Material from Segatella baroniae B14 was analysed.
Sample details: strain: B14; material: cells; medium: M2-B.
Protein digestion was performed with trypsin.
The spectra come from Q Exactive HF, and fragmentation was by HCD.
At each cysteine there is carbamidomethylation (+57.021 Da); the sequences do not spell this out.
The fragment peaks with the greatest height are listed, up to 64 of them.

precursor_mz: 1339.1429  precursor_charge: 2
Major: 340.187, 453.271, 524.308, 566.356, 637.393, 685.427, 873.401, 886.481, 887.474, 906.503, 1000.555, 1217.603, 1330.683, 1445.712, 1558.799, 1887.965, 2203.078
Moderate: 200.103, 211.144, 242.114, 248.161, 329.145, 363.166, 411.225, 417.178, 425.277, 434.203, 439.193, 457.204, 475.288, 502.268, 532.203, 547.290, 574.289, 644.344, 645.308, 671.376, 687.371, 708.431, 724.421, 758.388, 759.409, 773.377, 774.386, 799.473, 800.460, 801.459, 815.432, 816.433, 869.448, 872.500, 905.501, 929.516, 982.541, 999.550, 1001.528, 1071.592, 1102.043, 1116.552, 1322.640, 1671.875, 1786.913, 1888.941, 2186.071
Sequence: GTTSQPSMTDLLDITDDSNPLNITK
Est. probability: 99%
Molecular formula: C111H185N29O45S | Precursor error: -3.3 ppm | Cleavages seen: 14 of 24 | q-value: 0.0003 | Protein: Outer membrane protein beta-barrel domain-containing protein (PBR_1803, D8DUQ2) | Location: 560-584 | Organism: Segatella baroniae | Observed mass: 2676.271 Da | Order not fixed by the main ion series: G1-Q5, P6-M8, D17-S18, P20-L21, N22-I23, T24-K25
Interpreted peaks:
| m/z | ion |
|---|---|
| 242.114 | b3-H2O |
| 248.161 | y2 |
| 329.145 | b4-H2O |
| 417.178 | int. PSMT |
| 457.204 | b5-H2O |
| 475.288 | y4 |
| 685.427 | y6 |
| 799.473 | y7 |
| 1001.528 | y9 |
| 1102.043 | y20^2 |
| 1116.552 | y10 |
| 1217.603 | y11 |
| 1330.683 | y12 |
| 1445.712 | y13 |
| 1558.799 | y14 |
| 1671.875 | y15 |
| 1786.913 | y16 |
| 1887.965 | y17 |
| 2186.071 | y20-NH3 |
| 2203.078 | y20 |